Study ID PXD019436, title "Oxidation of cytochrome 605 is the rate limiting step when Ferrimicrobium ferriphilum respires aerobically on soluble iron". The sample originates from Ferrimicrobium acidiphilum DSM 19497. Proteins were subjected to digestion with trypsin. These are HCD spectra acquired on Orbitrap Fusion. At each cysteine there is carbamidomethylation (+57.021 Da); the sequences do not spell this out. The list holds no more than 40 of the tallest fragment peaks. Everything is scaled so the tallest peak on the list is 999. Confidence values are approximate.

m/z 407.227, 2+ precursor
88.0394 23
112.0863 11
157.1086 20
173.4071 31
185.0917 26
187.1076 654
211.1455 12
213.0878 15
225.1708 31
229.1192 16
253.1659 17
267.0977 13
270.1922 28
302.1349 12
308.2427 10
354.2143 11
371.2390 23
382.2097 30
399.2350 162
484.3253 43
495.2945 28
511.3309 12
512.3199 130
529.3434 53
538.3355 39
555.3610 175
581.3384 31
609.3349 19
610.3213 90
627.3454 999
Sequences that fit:
- RLELDPA - 0.95
Monoisotopic mass: 812.4392 Da
Share of listed intensity explained: 84%
Bonds covered: 4 of 6
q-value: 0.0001
Protein's organism: Ferrimicrobium acidiphilum
Cleavage: one end was not made by the enzyme
Residues whose order the peaks leave open: R1-L2, P6-A7
Peak assignments:
88.0394 → imm D
112.0863 → imm R-NH3
185.0917 → DP-CO internal
187.1076 → y2
213.0878 → DP internal
229.1192 → LD internal
253.1659 → b2-NH3
270.1922 → b2
302.1349 → y3
371.2390 → a3
382.2097 → b3-NH3
399.2350 → b3
484.3253 → a4
495.2945 → b4-NH3
512.3199 → b4
609.3349 → b5-H2O
610.3213 → b5-NH3
627.3454 → b5